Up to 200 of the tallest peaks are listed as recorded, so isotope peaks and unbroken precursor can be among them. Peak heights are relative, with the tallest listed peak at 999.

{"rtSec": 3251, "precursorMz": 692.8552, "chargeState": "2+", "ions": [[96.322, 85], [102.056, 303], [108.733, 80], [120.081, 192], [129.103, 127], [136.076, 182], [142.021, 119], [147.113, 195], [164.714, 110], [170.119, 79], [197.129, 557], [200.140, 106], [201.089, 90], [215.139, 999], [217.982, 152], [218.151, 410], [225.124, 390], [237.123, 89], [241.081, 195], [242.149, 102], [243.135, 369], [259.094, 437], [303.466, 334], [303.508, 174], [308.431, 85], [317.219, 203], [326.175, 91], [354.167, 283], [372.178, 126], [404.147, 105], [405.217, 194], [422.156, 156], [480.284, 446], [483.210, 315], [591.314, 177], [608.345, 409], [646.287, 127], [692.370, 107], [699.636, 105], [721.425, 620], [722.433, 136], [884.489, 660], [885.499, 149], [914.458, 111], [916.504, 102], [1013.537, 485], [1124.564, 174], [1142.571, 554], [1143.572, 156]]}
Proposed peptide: ELEEYLQYVAK
Probability correct: 0.99
Modified residues: none; Bond coverage: 9 of 10; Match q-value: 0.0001; Protein match: Serine/threonine-protein phosphatase 4 regulatory subunit 2 (PPP4R2r, Q9W2U4); Position in protein: 28-38; Protein's organism: Drosophila melanogaster; Neutral mass: 1383.696 Da; Residues the ladder does not order: E1-L2
Annotated peaks: 102.056 is a1; 129.103 is y1-H2O; 136.076 is imm Y; 147.113 is y1; 200.140 is y2-H2O; 215.139 is a2; 218.151 is y2; 225.124 is b2-H2O; 241.081 is internal-EE-H2O; 242.149 is internal-LQ; 243.135 is b2; 259.094 is internal-EE; 317.219 is y3; 354.167 is b3-H2O; 372.178 is b3; 404.147 is internal-EEY-H2O; 405.217 is internal-YLQ; 422.156 is internal-EEY; 480.284 is y4; 483.210 is b4-H2O; 591.314 is y5-NH3; 608.345 is y5; 721.425 is y6; 722.433 is y6 isotope; 884.489 is y7; 885.499 is y7 isotope; 1013.537 is y8; 1124.564 is y9-H2O; 1142.571 is y9; 1143.572 is y9 isotope

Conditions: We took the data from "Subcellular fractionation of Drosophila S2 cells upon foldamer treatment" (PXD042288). The sample derives from Drosophila melanogaster. Experimental condition: material: cultured cells; medium: Schneider's Drosophila medium; time: 48 h. Protein digestion was performed with trypsin. Acquired on Q Exactive HF with HCD.